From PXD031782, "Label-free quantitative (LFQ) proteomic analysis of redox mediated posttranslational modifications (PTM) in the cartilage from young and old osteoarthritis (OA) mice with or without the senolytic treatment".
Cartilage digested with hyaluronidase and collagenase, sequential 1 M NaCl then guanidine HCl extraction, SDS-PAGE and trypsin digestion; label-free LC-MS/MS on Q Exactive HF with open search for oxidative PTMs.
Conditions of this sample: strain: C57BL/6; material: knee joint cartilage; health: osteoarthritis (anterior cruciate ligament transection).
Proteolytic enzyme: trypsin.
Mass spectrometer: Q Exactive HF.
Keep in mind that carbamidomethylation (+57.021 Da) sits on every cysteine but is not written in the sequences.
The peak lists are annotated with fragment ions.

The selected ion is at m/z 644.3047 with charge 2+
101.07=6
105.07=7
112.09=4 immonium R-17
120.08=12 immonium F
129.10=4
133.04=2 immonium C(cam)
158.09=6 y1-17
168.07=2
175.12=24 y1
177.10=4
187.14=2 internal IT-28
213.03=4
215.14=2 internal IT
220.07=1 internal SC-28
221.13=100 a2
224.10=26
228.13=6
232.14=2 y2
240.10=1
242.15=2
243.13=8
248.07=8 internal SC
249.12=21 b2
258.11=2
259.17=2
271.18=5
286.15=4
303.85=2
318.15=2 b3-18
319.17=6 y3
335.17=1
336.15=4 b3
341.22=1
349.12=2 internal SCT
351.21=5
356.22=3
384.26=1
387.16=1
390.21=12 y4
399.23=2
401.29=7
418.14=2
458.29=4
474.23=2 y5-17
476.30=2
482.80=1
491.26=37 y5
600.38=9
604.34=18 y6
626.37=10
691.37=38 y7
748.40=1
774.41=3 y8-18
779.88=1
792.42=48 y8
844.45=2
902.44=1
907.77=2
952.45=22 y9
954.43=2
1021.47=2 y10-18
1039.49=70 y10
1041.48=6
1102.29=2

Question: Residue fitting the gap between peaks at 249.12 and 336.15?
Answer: The spacing of 87.03 matches serine (S), whose residue mass is 87.03.

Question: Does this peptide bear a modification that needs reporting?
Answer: No.

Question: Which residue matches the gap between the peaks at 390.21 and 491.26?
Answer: Gap of 101.05 observed, consistent with residue mass 101.05 for threonine (T).

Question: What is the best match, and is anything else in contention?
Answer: TFSCTSITASGR
Conf.: 99%

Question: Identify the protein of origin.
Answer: Resistin-like gamma (Retnlg, Q8K426), residues 58 to 69.

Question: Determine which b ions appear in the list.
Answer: b2 and b3.

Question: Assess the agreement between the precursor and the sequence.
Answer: The computed m/z is 644.3035; the error is therefore +1.8 ppm.